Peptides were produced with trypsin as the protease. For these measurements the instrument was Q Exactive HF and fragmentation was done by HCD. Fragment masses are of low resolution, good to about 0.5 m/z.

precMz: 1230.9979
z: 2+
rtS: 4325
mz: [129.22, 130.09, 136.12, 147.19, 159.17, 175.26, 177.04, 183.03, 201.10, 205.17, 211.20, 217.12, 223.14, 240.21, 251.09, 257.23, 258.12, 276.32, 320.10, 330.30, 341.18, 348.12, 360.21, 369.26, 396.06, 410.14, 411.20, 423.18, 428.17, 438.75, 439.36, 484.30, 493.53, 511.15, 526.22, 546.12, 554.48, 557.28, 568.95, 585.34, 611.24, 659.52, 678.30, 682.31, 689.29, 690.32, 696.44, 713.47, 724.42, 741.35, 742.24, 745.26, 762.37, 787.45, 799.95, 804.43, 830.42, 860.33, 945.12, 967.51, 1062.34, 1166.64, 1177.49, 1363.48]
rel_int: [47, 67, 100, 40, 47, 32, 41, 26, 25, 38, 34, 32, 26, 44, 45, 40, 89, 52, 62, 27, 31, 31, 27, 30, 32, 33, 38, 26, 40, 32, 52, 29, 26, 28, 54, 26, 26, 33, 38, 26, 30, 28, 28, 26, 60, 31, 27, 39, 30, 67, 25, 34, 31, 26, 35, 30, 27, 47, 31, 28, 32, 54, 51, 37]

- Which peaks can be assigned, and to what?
  147.19 is y1; 276.32 is y2; 439.36 is y3; 526.22 is y4; 689.29 is y5; 804.43 is y6; 967.51 is y7; 205.17 is b2; 320.10 is b3; 741.35 is b7; 1177.49 is b10; 1363.48 is b11; 682.31 is b11++; 724.42 is b7-NH3; 177.04 is a2; 787.45 is y11++ or y6-NH3; 136.12 is Y immonium; 159.17 is W immonium; 690.32 is y5 M+1; 742.24 is b7 M+1

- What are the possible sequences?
  GFDIGNHFC[+57.0215]EWMYDYSYEK
Confidence: confident, 99%
Lower-ranked matches: nothing close